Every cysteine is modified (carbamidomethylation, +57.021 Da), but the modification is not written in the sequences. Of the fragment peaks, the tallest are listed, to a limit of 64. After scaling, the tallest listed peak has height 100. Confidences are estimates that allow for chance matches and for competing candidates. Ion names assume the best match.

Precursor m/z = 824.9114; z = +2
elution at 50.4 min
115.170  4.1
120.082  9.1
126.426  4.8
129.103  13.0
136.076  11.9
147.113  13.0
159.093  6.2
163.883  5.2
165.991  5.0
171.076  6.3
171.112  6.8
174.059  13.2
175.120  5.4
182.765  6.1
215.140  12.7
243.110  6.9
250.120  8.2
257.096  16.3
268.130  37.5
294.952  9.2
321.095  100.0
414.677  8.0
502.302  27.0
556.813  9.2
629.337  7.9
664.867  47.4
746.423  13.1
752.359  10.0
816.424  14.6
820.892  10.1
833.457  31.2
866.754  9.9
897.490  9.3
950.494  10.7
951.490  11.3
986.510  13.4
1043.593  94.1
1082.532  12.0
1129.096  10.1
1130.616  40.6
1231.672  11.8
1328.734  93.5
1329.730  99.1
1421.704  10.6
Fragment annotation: 147.113 -> y1, 502.302 -> y4, 746.423 -> y6, 833.457 -> y7, 1043.593 -> y9, 1130.616 -> y10, 1231.672 -> y11, 1328.734 -> y12, 664.867 -> y12^2+, 174.059 -> b1, 321.095 -> b2, 129.103 -> y1-18, 816.424 -> y7-17, 556.813 -> y10-18^2+, 257.096 -> b2-64, 243.110 -> int NQ, 1329.730 -> y12 iso1
Peptide: [Acetyl]-MM[Oxidation]PTSPLSMINQIK [0.90] or [Acetyl]-M[Oxidation]MPTSPLSMINQIK [0.05]
The peaks do not settle the modification site.
Chemical formula: C70H121N17O22S3 | Monoisotopic mass: 1647.8034 Da | Share of listed intensity explained: 71% | Protein: Sorting nexin-7 (SNX7, Q9UNH6) | Precursor neutral mass: 1647.808 Da | Stretches of unproven order: P6-L7, M9-I10, N11-I13

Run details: The biological source of the sample is Homo sapiens. Fragmentation mode: HCD.